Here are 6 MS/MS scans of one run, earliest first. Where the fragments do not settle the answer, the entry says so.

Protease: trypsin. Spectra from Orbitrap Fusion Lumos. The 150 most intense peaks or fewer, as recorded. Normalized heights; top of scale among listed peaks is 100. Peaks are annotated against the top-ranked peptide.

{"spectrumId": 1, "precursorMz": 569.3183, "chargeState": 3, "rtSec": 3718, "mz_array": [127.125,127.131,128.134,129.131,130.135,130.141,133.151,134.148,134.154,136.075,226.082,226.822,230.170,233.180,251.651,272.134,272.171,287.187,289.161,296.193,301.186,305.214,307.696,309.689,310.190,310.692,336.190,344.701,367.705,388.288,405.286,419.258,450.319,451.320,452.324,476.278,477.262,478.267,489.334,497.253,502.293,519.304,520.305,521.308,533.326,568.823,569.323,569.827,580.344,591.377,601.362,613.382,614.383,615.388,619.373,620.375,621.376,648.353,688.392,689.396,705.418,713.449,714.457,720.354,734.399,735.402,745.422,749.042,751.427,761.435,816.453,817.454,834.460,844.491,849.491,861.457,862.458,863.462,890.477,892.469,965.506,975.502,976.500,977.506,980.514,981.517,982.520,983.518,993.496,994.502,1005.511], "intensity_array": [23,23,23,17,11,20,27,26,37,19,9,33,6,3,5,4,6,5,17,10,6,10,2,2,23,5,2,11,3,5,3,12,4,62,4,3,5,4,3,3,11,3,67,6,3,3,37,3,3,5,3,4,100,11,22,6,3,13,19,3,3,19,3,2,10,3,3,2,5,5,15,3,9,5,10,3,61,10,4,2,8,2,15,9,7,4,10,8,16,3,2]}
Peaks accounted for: 451.320 is y1, 614.383 is y2, 307.696 is y2^2+, 713.449 is y3, 844.491 is y4, 419.258 is b1, 520.305 is b2, 619.373 is b3, 734.399 is b4, 862.458 is b5, 993.496 is b6, 502.293 is b2-H2O, 601.362 is b3-H2O, 591.377 is a3, 834.460 is a5, 965.506 is a6, 569.323 is precursor^3+, 136.075 is imm Y, 305.214 is intact tag, 127.125 is tag reporter, 127.131 is tag reporter, 128.134 is tag reporter, 129.131 is tag reporter, 130.135 is tag reporter, 130.141 is tag reporter, 133.151 is tag reporter, 134.148 is tag reporter, 134.154 is tag reporter, 452.324 is y1 M+1, 521.308 is b2 M+1, 615.388 is y2 M+1, 620.375 is b3 M+1, 621.376 is b3 M+2, 714.457 is y3 M+1, 735.402 is b4 M+1, 863.462 is b5 M+1, 994.502 is b6 M+1
Likeliest peptide: (tmtpro)-NTVS(fo)QMVYK(tmtpro)
Confidence: highly likely
Could also be: none close
Measured neutral mass: 1704.933 Da

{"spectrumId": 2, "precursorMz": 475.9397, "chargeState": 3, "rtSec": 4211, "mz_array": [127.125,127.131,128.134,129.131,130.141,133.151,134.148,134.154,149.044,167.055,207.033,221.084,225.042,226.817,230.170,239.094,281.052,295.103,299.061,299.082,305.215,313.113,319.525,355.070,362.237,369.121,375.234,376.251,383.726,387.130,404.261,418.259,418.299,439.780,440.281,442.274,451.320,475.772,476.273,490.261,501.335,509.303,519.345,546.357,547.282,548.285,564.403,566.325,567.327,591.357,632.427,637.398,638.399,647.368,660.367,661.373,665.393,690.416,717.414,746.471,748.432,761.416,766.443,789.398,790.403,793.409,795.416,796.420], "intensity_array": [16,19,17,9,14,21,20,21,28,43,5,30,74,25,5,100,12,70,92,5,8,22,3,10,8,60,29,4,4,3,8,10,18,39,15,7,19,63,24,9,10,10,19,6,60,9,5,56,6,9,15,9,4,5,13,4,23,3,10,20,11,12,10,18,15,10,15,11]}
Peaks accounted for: 375.234 is y3, 490.261 is y4, 547.282 is y5, 660.367 is y6, 761.416 is y7, 362.237 is b1, 509.303 is b2, 566.325 is b3, 665.393 is b4, 766.443 is b5, 748.432 is b5-H2O, 637.398 is a4, 305.215 is intact tag, 127.125 is tag reporter, 127.131 is tag reporter, 128.134 is tag reporter, 129.131 is tag reporter, 130.141 is tag reporter, 133.151 is tag reporter, 134.148 is tag reporter, 134.154 is tag reporter, 548.285 is y5 M+1, 567.327 is b3 M+1, 638.399 is a4 M+1, 661.373 is y6 M+1
Likeliest peptide: (tmtpro)-GFGVTLGN(deam)SLR
Confidence: almost certain
Could also be: none close
Species: Bdellovibrio bacteriovorus | Measured neutral mass: 1424.797 Da

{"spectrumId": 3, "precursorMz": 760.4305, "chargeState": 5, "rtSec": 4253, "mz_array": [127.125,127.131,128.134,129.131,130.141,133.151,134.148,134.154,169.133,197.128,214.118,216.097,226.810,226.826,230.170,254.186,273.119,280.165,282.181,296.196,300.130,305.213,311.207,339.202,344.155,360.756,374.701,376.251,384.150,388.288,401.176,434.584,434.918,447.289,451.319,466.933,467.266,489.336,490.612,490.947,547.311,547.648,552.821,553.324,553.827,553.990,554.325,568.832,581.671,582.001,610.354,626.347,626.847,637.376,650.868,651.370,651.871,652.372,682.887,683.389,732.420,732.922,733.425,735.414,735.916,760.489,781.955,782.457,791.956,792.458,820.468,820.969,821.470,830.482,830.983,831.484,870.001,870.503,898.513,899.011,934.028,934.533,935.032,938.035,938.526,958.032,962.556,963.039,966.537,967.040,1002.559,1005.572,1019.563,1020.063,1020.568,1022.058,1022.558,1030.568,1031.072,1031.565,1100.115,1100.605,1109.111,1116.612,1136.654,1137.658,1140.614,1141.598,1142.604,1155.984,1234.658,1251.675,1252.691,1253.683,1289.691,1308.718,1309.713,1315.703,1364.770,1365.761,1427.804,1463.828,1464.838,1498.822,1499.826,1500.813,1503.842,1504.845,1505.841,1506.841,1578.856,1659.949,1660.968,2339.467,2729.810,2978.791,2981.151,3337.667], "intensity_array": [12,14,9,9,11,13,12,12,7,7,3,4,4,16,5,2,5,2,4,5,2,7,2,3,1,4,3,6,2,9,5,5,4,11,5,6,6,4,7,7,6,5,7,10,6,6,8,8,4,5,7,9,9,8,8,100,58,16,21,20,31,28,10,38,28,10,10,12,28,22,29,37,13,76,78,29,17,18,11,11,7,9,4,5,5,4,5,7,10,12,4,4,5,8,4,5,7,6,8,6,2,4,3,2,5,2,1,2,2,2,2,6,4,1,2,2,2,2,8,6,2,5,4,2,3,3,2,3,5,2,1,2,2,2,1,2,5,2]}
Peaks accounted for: 360.756 is y3^2+, 1136.654 is y7, 568.832 is y7^2+, 1251.675 is y8, 626.347 is y8^2+, 1364.770 is y9, 682.887 is y9^2+, 1463.828 is y10, 732.420 is y10^2+, 781.955 is y11^2+, 1659.949 is y12, 830.482 is y12^2+, 553.990 is y12^3+, 938.035 is y14^2+, 966.537 is y15^2+, 1030.568 is y17^2+, 376.251 is b1, 447.289 is b2, 610.354 is b3, 651.370 is b7^2+, 735.414 is b9^2+, 791.956 is b10^2+, 820.468 is b11^2+, 870.001 is b12^2+, 898.513 is b13^2+, 934.028 is b14^2+, 1019.563 is b16^2+, 1234.658 is y8-NH3, 958.032 is y15-NH3^2+, 1022.058 is y17-NH3^2+, 169.133 is int PV-CO, 197.128 is int PV, 214.118 is int GVG, 216.097 is int NT, 273.119 is int GNT, 282.181 is int PAI, 296.196 is int PVV, 300.130 is int GAGN, 339.202 is int PAIG, 344.155 is int AGNT, 305.213 is intact tag, 127.125 is tag reporter, 127.131 is tag reporter, 128.134 is tag reporter, 129.131 is tag reporter, 130.141 is tag reporter, 133.151 is tag reporter, 134.148 is tag reporter, 134.154 is tag reporter, 554.325 is y12^3+ M+1, 626.847 is y8^2+ M+1, 651.871 is b7^2+ M+1, 652.372 is b7^2+ M+2, 683.389 is y9^2+ M+1, 732.922 is y10^2+ M+1, 733.425 is y10^2+ M+2, 735.916 is b9^2+ M+1, 782.457 is y11^2+ M+1, 792.458 is b10^2+ M+1, 820.969 is b11^2+ M+1, 821.470 is b11^2+ M+2, 830.983 is y12^2+ M+1, 831.484 is y12^2+ M+2, 870.503 is b12^2+ M+1, 899.011 is b13^2+ M+1, 934.533 is b14^2+ M+1, 935.032 is b14^2+ M+2, 967.040 is y15^2+ M+1, 1020.063 is b16^2+ M+1, 1020.568 is b16^2+ M+2, 1022.558 is y17-NH3^2+ M+1, 1031.072 is y17^2+ M+1, 1031.565 is y17^2+ M+2, 1137.658 is y7 M+1, 1365.761 is y9 M+1, 1464.838 is y10 M+1
Likeliest peptide: (tmtpro)-AAYS(fo)SGK(tmtpro)PAIGVGAGNTPVVIDETADIK(tmtpro)R
Confidence: about even
Could also be: (tmtpro)-AAYSS(fo)GK(tmtpro)PAIGVGAGNTPVVIDETADIK(tmtpro)R (about even)
Measured neutral mass: 3797.116 Da

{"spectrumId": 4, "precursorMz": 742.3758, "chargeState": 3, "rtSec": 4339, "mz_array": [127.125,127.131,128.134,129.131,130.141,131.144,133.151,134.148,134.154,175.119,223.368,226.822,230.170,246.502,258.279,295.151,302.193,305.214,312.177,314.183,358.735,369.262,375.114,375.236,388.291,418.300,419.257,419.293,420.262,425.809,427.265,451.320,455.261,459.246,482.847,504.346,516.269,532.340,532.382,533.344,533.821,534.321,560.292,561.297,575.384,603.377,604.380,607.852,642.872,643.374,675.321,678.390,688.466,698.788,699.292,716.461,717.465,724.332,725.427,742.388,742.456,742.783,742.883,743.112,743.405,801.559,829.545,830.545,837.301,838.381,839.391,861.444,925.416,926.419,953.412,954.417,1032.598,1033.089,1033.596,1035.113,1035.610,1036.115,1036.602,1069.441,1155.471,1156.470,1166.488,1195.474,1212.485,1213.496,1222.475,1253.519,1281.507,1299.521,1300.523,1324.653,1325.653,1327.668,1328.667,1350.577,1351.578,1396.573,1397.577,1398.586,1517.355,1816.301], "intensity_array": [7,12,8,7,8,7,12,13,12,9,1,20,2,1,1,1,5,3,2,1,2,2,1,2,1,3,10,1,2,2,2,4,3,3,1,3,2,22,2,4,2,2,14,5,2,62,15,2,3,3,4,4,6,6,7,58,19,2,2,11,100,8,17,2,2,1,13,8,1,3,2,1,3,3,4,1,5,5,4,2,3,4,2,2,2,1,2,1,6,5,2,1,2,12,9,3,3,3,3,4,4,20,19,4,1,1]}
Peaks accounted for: 175.119 is y1, 312.177 is y2, 459.246 is y3, 560.292 is y4, 675.321 is y5, 838.381 is y6, 925.416 is y7, 1155.471 is y9, 1212.485 is y10, 1299.521 is y11, 1396.573 is y12, 698.788 is y12^2+, 419.257 is b1, 532.340 is b2, 603.377 is b3, 716.461 is b4, 829.545 is b5, 295.151 is y2-NH3, 1281.507 is y11-H2O, 504.346 is a2, 575.384 is a3, 688.466 is a4, 375.114 is int SGS(fo)D, 305.214 is intact tag, 127.125 is tag reporter, 127.131 is tag reporter, 128.134 is tag reporter, 129.131 is tag reporter, 130.141 is tag reporter, 131.144 is tag reporter, 133.151 is tag reporter, 134.148 is tag reporter, 134.154 is tag reporter, 420.262 is b1 M+1, 533.344 is b2 M+1, 561.297 is y4 M+1, 604.380 is b3 M+1, 699.292 is y12^2+ M+1, 717.465 is b4 M+1, 830.545 is b5 M+1, 839.391 is y6 M+1, 926.419 is y7 M+1, 1156.470 is y9 M+1, 1213.496 is y10 M+1, 1300.523 is y11 M+1, 1397.577 is y12 M+1, 1398.586 is y12 M+2
Likeliest peptide: (tmtpro)-NLALLPSGS(fo)DSYDTFHR
Confidence: about even
Could also be: (tmtpro)-NLALLPSGSDS(fo)YDTFHR (about even)
Species: Bdellovibrio bacteriovorus | Measured neutral mass: 2224.106 Da

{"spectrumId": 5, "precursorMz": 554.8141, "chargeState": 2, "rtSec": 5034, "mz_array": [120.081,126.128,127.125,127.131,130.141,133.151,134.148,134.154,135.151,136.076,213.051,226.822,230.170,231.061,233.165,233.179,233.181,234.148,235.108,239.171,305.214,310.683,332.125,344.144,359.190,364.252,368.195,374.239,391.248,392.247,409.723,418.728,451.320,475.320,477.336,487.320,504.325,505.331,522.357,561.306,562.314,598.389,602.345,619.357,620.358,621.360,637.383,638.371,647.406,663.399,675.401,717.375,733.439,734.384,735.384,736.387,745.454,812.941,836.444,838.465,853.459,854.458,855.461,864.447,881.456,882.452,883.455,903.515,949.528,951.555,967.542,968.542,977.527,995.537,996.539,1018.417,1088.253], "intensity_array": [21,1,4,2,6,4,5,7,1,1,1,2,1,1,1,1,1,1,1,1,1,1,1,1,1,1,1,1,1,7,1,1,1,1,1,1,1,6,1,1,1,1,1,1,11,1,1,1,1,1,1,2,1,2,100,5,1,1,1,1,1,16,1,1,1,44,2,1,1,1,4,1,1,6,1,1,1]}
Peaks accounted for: nothing assigned
Likeliest peptide: not identified
Measured neutral mass: 1107.614 Da

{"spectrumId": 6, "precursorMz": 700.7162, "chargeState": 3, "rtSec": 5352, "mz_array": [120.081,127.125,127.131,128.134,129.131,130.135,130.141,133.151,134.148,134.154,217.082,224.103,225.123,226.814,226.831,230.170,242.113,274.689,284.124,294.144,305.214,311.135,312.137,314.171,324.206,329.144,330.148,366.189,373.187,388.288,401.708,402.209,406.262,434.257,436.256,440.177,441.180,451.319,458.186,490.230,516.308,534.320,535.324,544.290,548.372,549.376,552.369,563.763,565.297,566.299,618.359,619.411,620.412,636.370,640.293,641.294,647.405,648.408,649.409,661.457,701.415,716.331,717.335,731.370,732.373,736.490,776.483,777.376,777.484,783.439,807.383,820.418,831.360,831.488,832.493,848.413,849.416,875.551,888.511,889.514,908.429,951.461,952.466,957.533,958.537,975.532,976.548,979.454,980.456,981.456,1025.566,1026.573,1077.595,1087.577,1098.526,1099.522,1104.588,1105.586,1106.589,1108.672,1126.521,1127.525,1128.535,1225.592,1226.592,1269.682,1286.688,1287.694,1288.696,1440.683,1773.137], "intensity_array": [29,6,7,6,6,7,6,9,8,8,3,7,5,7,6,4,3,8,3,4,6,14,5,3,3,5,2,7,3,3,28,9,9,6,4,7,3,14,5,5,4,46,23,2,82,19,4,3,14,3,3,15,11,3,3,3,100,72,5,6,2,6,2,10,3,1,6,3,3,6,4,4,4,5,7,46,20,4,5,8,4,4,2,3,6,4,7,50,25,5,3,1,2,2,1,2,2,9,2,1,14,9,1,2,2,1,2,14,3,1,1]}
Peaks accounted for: 451.319 is y1, 548.372 is y2, 274.689 is y2^2+, 661.457 is y3, 776.483 is y4, 875.551 is y5, 434.257 is b1, 565.297 is b2, 777.376 is b4, 848.413 is b5, 979.454 is b6, 1126.521 is b7, 1225.592 is b8, 618.359 is y8-NH3^2+, 406.262 is a1, 820.418 is a5, 951.461 is a6, 1098.526 is a7, 284.124 is int PS(fo)A, 314.171 is int VVD, 120.081 is imm F, 305.214 is intact tag, 127.125 is tag reporter, 127.131 is tag reporter, 128.134 is tag reporter, 129.131 is tag reporter, 130.135 is tag reporter, 130.141 is tag reporter, 133.151 is tag reporter, 134.148 is tag reporter, 134.154 is tag reporter, 549.376 is y2 M+1, 566.299 is b2 M+1, 777.484 is y4 M+1, 849.416 is b5 M+1, 952.466 is a6 M+1, 980.456 is b6 M+1, 981.456 is b6 M+2, 1099.522 is a7 M+1, 1127.525 is b7 M+1, 1128.535 is b7 M+2, 1226.592 is b8 M+1
Likeliest peptide: (tmtpro)-EMPS(fo)AMFVVDLPK(tmtpro)
Confidence: highly likely
Could also be: none close
Species: Bdellovibrio bacteriovorus | Measured neutral mass: 2099.127 Da